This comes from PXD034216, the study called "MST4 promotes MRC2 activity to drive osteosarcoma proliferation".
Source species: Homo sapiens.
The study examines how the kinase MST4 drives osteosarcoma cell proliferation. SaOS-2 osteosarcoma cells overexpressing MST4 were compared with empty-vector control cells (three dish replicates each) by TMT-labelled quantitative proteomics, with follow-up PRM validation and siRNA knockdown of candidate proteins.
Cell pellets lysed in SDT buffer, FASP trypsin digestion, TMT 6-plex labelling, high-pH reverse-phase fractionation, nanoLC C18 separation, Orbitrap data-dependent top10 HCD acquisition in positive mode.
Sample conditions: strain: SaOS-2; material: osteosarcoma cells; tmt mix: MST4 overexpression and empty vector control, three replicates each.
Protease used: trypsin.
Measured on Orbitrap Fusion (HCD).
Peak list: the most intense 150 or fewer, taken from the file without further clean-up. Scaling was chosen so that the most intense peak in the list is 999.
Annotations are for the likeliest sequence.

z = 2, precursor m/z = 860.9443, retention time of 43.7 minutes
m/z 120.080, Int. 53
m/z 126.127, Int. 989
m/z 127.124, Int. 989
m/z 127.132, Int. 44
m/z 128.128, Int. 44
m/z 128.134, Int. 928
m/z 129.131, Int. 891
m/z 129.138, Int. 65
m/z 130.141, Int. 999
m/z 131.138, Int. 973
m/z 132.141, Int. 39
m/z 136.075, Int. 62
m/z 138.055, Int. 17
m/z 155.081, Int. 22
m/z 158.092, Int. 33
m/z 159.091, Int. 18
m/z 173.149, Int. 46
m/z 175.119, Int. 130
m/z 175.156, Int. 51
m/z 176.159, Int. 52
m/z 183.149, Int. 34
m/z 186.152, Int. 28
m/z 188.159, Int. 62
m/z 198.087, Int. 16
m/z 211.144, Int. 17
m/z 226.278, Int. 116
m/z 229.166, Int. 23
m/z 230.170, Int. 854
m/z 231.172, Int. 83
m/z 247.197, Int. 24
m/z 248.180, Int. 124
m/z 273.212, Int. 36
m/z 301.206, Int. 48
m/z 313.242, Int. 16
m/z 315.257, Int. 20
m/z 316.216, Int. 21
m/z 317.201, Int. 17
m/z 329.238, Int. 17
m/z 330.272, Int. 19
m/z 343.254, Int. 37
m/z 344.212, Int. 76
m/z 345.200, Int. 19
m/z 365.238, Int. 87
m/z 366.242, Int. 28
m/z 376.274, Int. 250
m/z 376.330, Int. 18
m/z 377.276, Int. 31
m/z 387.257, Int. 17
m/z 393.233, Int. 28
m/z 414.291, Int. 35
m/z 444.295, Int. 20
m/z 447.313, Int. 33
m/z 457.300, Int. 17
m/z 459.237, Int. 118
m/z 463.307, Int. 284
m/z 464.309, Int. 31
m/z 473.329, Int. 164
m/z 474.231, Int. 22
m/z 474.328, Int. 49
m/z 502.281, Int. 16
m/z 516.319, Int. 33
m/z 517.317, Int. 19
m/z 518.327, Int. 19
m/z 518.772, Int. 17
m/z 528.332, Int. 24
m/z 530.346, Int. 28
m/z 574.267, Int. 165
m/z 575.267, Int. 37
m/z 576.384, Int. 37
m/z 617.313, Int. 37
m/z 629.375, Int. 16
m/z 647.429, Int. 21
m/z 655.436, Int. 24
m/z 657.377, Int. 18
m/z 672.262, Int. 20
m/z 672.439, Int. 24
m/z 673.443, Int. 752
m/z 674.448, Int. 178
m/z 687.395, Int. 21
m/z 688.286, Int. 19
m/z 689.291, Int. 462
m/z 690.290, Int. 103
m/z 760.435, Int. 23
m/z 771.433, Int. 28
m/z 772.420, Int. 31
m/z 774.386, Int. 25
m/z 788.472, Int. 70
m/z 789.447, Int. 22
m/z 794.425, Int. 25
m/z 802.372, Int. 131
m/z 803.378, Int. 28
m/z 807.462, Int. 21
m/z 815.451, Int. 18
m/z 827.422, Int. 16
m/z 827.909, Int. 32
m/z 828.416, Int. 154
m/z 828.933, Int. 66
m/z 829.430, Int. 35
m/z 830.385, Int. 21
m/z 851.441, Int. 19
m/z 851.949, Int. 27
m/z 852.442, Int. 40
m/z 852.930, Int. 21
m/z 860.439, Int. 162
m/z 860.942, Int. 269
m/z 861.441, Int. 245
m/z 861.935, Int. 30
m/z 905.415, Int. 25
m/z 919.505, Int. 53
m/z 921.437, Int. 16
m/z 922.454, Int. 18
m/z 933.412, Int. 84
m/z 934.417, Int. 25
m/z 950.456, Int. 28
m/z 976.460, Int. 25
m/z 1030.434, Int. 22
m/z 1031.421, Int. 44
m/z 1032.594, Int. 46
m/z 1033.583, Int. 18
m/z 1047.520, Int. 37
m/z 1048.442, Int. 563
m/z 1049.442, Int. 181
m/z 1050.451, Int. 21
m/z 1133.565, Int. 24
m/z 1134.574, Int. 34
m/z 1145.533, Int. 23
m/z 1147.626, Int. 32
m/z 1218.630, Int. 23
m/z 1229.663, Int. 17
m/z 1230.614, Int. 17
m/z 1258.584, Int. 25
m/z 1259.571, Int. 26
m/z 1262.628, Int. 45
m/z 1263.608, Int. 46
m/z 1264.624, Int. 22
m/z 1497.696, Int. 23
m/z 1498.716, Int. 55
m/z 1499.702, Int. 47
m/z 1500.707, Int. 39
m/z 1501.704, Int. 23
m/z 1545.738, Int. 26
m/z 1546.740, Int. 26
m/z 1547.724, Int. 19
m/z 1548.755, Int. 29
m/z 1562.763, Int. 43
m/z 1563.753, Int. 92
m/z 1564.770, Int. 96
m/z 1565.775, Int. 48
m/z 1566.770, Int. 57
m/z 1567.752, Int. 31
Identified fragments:
| m/z | ion |
|---|---|
| 376.274 | y_1 +K(+229.16) |
| 463.307 | y_2 +S |
| 576.384 | y_3 +I |
| 673.443 | y_4 +P |
| 788.472 | y_5 +D |
| 919.505 | y_6 +M |
| 1032.594 | y_7 +I |
| 1147.626 | y_8 +D |
| 1262.628 | y_9 +D |
| 344.212 | b_1 +(+229.16)-N |
| 459.237 | b_2 +D |
| 574.267 | b_3 +D |
| 689.291 | b_4 +D |
| 802.372 | b_5 +I |
| 933.412 | b_6 +M |
| 1048.442 | b_7 +D |
| 1258.584 | b_9 +PI |
| 655.436 | y_4-18 |
| 771.433 | y_5-17 |
| 672.262 | b_4-17 |
| 1030.434 | b_7-18 |
| 1031.421 | b_7-17 |
| 316.216 | a_1 |
| 905.415 | a_6 |
| 851.949 | precursor-18(2+) |
| 852.442 | precursor-17(2+) |
| 860.942 | precursor(2+) |
| 183.149 | internal PI-28 |
| 211.144 | internal PI |
| 230.170 | tag ion |
| 126.127 | reporter ion |
| 127.124 | reporter ion |
| 127.132 | reporter ion |
| 128.128 | reporter ion |
| 128.134 | reporter ion |
| 129.131 | reporter ion |
| 129.138 | reporter ion |
| 130.141 | reporter ion |
| 131.138 | reporter ion |
| 132.141 | reporter ion 13C |
| 231.172 | tag ion 13C |
| 377.276 | y_1 13C |
| 464.309 | y_2 13C |
| 575.267 | b_3 13C |
| 674.448 | y_4 13C |
| 690.290 | b_4 13C |
| 803.378 | b_5 13C |
| 861.441 | precursor(2+) 13C |
| 934.417 | b_6 13C |
| 1049.442 | b_7 13C |
| 1050.451 | b_7 13C2 |
Assignment: (+229.16)-NDDDIMDPISK(+229.16)
Confidence: 0.99
Precursor error: -0.8 ppm
Explained intensity: 76%
Cleavages seen: 10 of 10
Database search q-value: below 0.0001
Protein match: Serine/threonine-protein phosphatase 4 regulatory subunit 3A (PPP4R3A, Q6IN85)
Order not shown by the fragments: none